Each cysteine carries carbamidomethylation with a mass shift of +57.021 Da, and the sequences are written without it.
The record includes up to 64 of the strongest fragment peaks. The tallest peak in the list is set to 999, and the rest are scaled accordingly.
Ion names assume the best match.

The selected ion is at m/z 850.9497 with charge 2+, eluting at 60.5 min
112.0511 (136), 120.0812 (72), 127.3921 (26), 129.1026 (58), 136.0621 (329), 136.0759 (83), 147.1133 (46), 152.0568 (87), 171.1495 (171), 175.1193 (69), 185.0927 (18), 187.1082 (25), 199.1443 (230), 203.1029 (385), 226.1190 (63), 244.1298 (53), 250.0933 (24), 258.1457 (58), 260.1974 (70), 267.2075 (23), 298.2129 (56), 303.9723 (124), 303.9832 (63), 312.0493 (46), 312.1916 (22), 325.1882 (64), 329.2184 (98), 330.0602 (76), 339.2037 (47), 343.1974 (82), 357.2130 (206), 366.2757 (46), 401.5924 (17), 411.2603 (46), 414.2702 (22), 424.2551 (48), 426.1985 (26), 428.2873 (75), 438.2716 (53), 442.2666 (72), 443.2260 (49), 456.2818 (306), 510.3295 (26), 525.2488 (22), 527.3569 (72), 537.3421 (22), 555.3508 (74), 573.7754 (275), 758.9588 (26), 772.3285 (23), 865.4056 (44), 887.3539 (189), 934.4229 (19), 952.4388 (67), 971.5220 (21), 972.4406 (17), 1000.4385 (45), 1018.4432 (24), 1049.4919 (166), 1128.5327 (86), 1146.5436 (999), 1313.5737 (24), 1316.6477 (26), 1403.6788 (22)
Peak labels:
mz,ion
147.1133,y_1
260.1974,y_2
865.4056,y_7
952.4388,y_8
1049.4919,y_9
525.2488,y_9(2+)
1146.5436,y_10
573.7754,y_10(2+)
1316.6477,y_12
1403.6788,y_13
199.1443,b_2
298.2129,b_3
442.2666,b_5
555.3508,b_6
129.1026,y_1-H2O
357.2130,y_3-H2O
934.4229,y_8-H2O
1128.5327,y_10-H2O
424.2551,b_5-H2O
537.3421,b_6-H2O
171.1495,a_2
414.2702,a_5
527.3569,a_6
185.0927,PS internal
187.1082,VS internal
226.1190,VSG-H2O internal
244.1298,VSG internal
258.1457,SGL internal
343.1974,VVSG internal
426.1985,PPSGS internal
Peptide matches:
1) VVVSGLPPSGSW[+31.9898]QDLK [fairly high]
Mods: dioxidation on W12
Calculated monoisotopic mass: 1699.8781 Da
Mass error: +4.0 ppm
Bond coverage: 10 of 15
Protein match: Serine/arginine-rich splicing factor 1 (Srsf1, Q6PDM2)
Location: 123-138
Species: Mus musculus
Precursor neutral mass: 1699.885 Da
Residues whose order the peaks leave open: G10-D14

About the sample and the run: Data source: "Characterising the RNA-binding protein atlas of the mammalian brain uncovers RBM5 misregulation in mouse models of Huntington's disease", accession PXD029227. Source species: Mus musculus. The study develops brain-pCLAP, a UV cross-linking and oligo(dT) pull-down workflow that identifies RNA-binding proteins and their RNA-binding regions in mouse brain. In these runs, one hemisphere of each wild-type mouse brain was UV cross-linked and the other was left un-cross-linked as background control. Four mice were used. Conditions of this sample: material: brain hemisphere dissociated cells; genotype: wild type (R6/2 littermate); treatment: UV cross-linked (254 nm); extract: oligo(dT) pull-down of RNA-bound peptides; method: Q Exactive HF, C18 nanoLC, DDA. The sample was digested using trypsin. The experiment used HCD for fragmentation.